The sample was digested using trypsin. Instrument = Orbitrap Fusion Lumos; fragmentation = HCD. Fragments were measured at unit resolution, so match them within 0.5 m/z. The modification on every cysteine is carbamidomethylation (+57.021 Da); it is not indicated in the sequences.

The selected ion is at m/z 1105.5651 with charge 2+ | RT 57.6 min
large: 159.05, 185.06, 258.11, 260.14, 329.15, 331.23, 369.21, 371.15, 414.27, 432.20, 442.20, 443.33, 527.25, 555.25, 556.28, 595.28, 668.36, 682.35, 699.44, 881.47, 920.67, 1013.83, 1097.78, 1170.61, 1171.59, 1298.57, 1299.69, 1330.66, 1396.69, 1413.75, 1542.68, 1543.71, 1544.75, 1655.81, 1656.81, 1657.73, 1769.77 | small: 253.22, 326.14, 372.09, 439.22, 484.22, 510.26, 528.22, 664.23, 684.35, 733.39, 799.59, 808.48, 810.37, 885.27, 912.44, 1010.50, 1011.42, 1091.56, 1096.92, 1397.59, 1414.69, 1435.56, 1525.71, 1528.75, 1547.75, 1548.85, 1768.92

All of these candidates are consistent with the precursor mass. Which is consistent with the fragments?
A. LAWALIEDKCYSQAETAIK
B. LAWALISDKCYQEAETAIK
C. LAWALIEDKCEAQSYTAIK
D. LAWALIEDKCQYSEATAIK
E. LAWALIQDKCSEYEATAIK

The answer is C.

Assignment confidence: almost certain
Marked peaks:
- y2, 260.14
- y3, 331.23
- y4, 432.20
- y5, 595.28
- y6, 682.35
- y7, 810.37
- y8, 881.47
- y9, 1010.50
- y10, 1170.61
- y11, 1298.57
- y12, 1413.75
- y13, 1542.68
- y14, 1655.81
- y15, 1768.92
- y16^2, 920.67
- b2, 185.06
- b3, 371.15
- b4, 442.20
- b5, 555.25
- b6, 668.36
- b8, 912.44
- b13, 1528.75
- b14^2, 808.48
- y6-H2O, 664.23
- y12-NH3, 1396.69
- y13-NH3, 1525.71
- a5, 527.25
- y4-H2O or a4, 414.27
- W immonium, 159.05
- b3+i, 372.09
- b4+i, 443.33
- y10+i, 1171.59
- y11+i, 1299.69
- y12-NH3+i, 1397.59
- y12+i, 1414.69
- y13+i, 1543.71
- y14+i, 1656.81